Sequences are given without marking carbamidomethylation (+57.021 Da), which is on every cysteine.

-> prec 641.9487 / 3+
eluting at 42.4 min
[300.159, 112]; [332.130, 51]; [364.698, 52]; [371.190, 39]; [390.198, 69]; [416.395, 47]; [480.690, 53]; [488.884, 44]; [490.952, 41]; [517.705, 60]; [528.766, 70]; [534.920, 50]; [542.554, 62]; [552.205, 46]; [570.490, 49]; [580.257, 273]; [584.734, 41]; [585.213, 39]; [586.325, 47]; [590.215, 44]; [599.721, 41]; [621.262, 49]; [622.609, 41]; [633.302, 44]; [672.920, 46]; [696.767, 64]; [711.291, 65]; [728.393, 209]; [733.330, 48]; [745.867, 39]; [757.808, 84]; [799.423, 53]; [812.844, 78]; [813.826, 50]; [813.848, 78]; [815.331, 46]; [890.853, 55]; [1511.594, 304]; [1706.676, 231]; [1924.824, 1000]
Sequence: DALIAEMAPCAPGAIGDAK and an iron(III) ion in place of three protons (+52.911 Da), position not fixed by the fragments
Probability: 40%
Matched peaks:
m/z 300.159: b(3)
m/z 364.698: y(8) 2+
m/z 390.198: y(4)
m/z 528.766: y(11) 2+
m/z 728.393: y(8)
m/z 799.423: y(9)
m/z 812.844: y(16) 2+
m/z 1511.594: y(15)
m/z 1706.676: b(17)

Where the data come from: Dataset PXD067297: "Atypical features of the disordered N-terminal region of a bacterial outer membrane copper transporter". organism=Caulobacter vibrioides NA1000. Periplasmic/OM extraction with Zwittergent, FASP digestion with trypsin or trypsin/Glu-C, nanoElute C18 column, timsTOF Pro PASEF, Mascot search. Sample conditions: strain: NA1000; medium: PYE. The digestion used trypsin. MS/MS acquired on timsTOF Pro.